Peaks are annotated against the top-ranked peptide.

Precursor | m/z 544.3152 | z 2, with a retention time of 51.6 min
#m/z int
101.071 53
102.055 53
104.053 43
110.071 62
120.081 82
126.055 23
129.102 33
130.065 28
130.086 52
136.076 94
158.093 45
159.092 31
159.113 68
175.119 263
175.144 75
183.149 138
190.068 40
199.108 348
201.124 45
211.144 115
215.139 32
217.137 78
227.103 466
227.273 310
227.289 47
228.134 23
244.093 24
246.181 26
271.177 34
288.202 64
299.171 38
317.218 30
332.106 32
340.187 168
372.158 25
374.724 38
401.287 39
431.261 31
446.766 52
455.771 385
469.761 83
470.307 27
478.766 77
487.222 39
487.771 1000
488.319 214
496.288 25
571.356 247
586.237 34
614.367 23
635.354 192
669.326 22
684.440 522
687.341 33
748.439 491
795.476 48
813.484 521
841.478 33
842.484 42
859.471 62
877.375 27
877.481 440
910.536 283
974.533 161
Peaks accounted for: 102.055 imm E, 104.053 imm M, 158.093 y1-NH3, 175.119 y1, 183.149 a2, 199.108 int PE-CO, 201.124 int SL, 211.144 b2, 227.103 int PE, 271.177 y2-NH3, 288.202 y2, 340.187 b3, 374.724 y6^2, 401.287 y3, 455.771 y8-CH4SO^2, 470.307 y4-H2O, 478.766 y8-H2O^2, 487.222 int PELM(ox), 487.771 y8^2, 488.319 y4, 571.356 y5-CH4SO, 635.354 y5, 669.326 b6-H2O, 684.440 y6-CH4SO, 687.341 b6, 748.439 y6, 813.484 y7-CH4SO, 859.471 y7-H2O, 877.481 y7, 910.536 y8-CH4SO, 974.533 y8
Call: LPELM(ox)SLLR
Estimated confidence: near certain
Theoretical neutral mass: 1086.6107 Da | Bond coverage: 8 of 8 | Precursor neutral mass: 1086.616 Da | Residues whose order the peaks leave open: none

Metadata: Proteolytic enzyme: trypsin. Ions fragmented via HCD.